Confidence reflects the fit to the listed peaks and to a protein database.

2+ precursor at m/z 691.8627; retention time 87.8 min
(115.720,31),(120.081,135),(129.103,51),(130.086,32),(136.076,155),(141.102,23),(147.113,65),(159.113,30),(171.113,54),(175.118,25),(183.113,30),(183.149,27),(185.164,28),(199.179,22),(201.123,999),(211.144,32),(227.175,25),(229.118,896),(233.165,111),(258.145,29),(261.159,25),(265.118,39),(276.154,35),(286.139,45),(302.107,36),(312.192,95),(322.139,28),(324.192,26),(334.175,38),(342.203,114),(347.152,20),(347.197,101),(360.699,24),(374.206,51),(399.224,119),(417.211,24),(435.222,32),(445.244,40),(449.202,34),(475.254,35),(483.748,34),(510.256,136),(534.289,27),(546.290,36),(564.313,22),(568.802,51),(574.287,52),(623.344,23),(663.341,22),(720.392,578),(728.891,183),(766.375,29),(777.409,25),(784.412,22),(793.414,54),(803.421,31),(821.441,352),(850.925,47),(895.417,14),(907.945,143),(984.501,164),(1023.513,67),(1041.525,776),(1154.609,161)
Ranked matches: {"DLLGYTPLYAEK": "almost certain"}
Theoretical neutral mass: 1381.7129 Da; Bond coverage: 10 of 11
Fragment assignments:
y1-18: 129.103
y1-17: 130.086
immonium Y: 136.076
y1: 147.113
internal LG: 171.113
internal PL-28: 183.149
internal LL-28: 199.179
a2: 201.123
internal PL: 211.144
internal LL: 227.175
b2: 229.118
y2-18: 258.145
internal YT: 265.118
y2: 276.154
internal TPL: 312.192
internal GYT: 322.139
b3-18: 324.192
internal LGY: 334.175
b3: 342.203
y3: 347.197
y6(2+): 360.699
internal PLY: 374.206
b4: 399.224
internal LGYT: 435.222
internal PLYA: 445.244
internal YTPL: 475.254
y8-18(2+): 483.748
y4: 510.256
y10-18(2+): 568.802
internal PLYAE: 574.287
y5: 623.344
b6: 663.341
y6: 720.392
y7: 821.441
y8: 984.501
y9-18: 1023.513
y9: 1041.525
y10: 1154.609

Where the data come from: The sample originates from Arabidopsis thaliana. Conditions of this sample: strain: Columbia-0; genotype: wild type. Digestion was done with trypsin. How were the spectra acquired? On Q Exactive HF, using HCD.